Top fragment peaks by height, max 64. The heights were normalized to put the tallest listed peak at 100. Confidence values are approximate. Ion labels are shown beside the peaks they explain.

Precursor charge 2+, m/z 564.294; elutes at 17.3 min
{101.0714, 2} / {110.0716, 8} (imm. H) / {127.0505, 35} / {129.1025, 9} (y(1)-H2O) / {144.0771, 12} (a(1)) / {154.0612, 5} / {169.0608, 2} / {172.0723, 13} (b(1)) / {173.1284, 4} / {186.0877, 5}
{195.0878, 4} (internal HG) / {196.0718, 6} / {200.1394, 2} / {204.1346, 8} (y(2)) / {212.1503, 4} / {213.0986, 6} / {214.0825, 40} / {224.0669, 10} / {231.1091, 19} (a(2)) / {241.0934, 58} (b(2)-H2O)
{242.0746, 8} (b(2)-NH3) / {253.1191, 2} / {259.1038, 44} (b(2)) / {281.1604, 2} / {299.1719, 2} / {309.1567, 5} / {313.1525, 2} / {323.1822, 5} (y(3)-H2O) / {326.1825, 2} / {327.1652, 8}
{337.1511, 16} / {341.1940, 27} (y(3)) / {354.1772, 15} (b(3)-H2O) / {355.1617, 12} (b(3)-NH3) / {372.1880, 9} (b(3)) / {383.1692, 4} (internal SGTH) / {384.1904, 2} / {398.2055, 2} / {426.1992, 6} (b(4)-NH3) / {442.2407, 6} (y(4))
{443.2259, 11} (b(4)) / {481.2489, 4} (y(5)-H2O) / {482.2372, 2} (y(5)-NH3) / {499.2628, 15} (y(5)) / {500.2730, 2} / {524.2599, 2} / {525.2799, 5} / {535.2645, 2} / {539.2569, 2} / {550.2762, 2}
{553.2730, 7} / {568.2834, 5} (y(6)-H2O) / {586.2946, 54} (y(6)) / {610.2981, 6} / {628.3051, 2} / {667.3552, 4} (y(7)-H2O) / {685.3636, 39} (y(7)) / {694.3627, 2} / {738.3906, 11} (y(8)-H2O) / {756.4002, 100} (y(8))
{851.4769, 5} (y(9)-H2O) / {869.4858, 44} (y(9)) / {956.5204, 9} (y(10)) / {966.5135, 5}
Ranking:
#1 (+57.02)-NSIAVSGTHGK 85%
Modifications: carbamidomethylation on the N-terminus
Chemical formula: C46H78N16O17
Explained intensity: 74%
Species: Clostridioides difficile
Measured neutral mass: 1126.573 Da

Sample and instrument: Sample organism: Clostridioides difficile 630. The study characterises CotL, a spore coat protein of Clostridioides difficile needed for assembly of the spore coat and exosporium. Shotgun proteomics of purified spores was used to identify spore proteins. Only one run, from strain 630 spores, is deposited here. Sample conditions: strain: 630; material: spores; extract: total spore proteins, urea 8 M. The digestion used trypsin. The mass spectrometer used was Q Exactive HF, with HCD as the fragmentation method.